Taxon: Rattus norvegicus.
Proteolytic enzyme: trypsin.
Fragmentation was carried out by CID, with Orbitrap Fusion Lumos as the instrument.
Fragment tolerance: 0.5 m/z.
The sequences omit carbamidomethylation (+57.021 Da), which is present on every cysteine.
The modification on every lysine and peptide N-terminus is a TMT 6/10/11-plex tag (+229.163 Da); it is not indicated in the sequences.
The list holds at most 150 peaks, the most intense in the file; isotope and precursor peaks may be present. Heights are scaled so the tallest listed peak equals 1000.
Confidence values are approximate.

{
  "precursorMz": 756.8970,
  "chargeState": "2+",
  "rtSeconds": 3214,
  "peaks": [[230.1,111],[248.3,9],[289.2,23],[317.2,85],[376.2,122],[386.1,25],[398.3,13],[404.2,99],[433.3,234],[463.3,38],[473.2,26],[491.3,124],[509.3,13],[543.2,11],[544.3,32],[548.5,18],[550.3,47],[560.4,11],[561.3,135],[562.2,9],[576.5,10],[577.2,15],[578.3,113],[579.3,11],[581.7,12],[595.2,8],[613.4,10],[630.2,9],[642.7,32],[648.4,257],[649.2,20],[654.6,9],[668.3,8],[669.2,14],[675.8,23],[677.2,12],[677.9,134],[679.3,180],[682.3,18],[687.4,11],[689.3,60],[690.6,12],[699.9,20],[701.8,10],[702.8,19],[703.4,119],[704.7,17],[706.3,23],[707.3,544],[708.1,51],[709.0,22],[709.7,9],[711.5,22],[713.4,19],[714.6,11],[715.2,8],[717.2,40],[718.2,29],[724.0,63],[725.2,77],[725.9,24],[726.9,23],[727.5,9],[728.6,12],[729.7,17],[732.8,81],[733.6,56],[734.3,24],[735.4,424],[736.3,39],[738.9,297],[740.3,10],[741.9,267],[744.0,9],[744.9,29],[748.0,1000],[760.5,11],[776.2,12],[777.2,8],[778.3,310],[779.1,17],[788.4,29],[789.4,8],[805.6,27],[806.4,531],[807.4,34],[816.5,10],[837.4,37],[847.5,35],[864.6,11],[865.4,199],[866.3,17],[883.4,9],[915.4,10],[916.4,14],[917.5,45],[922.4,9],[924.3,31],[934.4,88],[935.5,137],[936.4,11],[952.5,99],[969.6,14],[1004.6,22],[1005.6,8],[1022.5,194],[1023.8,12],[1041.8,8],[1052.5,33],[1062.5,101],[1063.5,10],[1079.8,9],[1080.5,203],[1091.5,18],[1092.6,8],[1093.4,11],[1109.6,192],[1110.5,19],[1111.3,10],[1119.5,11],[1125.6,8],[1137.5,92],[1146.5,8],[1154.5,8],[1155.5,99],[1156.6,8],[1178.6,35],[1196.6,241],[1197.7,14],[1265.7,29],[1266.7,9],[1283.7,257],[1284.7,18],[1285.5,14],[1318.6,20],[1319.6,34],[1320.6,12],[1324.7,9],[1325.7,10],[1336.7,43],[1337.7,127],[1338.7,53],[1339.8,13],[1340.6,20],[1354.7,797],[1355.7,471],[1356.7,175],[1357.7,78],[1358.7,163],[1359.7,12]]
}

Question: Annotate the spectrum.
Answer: [(433.3, "y2"), (561.3, "y3"), (648.4, "y4"), (735.4, "y5"), (806.4, "y6"), (935.5, "y7"), (1022.5, "y8"), (1109.6, "y9"), (1196.6, "y10"), (317.2, "b1"), (404.2, "b2"), (491.3, "b3"), (578.3, "b4"), (707.3, "b5"), (778.3, "b6"), (865.4, "b7"), (952.5, "b8"), (1080.5, "b9"), (1137.5, "b10"), (544.3, "y3-NH3"), (788.4, "y6-H2O"), (917.5, "y7-H2O"), (1004.6, "y8-H2O"), (1178.6, "y10-H2O"), (386.1, "b2-H2O"), (473.2, "b3-H2O"), (689.3, "b5-H2O"), (847.5, "b7-H2O"), (934.4, "b8-H2O"), (1062.5, "b9-H2O"), (289.2, "a1"), (463.3, "a3"), (550.3, "a4"), (679.3, "a5"), (837.4, "a7"), (1052.5, "a9"), (376.2, "y1 or a2"), (748.0, "p-H2O(2+)"), (562.2, "y3+i"), (579.3, "b4+i"), (649.2, "y4+i"), (708.1, "b5+i"), (736.3, "y5+i"), (779.1, "b6+i"), (789.4, "y6-H2O+i"), (807.4, "y6+i"), (866.3, "b7+i"), (936.4, "y7+i"), (1005.6, "y8-H2O+i"), (1110.5, "y9+i"), (1197.7, "y10+i")]

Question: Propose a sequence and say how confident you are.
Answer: SSSSEASSQGK (prob. 99%)

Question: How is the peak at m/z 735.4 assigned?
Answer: That peak, m/z 735.4, is y5: the last 5 residues (SSQGK), charge 1+.

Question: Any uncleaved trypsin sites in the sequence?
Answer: Zero.

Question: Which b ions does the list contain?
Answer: b1, b2, b3, b4, b5, b6, b7, b8, b9 and b10.

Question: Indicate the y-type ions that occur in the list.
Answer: y2, y3, y4, y5, y6, y7, y8, y9 and y10.